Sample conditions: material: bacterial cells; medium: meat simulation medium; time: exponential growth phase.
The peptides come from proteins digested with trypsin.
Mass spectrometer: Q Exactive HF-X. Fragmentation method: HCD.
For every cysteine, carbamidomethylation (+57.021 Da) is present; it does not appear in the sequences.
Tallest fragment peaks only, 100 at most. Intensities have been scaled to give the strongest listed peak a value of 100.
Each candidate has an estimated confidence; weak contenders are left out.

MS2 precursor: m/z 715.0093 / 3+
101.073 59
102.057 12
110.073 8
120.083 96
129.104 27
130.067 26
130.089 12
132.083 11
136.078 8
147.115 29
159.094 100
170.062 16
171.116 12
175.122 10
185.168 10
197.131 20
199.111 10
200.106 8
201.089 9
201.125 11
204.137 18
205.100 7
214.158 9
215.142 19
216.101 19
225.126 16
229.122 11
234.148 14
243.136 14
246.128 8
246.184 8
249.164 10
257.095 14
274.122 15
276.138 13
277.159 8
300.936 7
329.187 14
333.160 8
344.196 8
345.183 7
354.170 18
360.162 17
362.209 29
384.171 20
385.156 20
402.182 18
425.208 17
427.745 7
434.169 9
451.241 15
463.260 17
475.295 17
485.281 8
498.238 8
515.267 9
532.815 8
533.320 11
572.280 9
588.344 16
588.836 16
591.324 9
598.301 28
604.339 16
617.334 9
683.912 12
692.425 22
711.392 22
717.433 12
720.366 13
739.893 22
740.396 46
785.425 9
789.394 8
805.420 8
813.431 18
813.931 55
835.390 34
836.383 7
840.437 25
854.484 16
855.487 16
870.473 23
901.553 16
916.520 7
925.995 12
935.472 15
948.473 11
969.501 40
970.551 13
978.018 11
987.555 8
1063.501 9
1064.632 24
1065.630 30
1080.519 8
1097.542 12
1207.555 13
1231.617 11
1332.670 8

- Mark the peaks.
  147.115 y1+, 234.148 y2+, 362.209 y3+, 463.260 y4+, 591.324 y5+, 720.366 y6+, 835.390 y7+, 948.473 y8+, 1063.501 y9+, 1207.555 y11+, 243.136 b2+, 789.394 b7+, 1080.519 b10+, 129.104 y1-H2O+, 130.089 y1-NH3+, 344.196 y3-H2O+, 345.183 y3-NH3+, 225.126 b2-H2O+, 354.170 b3-H2O+, 425.208 b4-H2O+, 572.280 b5-H2O+, 102.057 a1+, 215.142 a2+, 333.160 int QFG, 101.073 immonium Q, 120.083 immonium F

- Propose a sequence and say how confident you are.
  ELEAFAQFGSDLDEQTQSK
Match probability: 99%
Another precursor seems to contribute: WSQLFGNDQPIHIEIGTGK, 3+, precursor 714.04. Ions: 204.137 y2+, 274.122 b2+, 402.182 b3+, 475.295 y5+, 515.267 b4+, 604.339 y6+, 854.484 y8+, 1064.632 y10+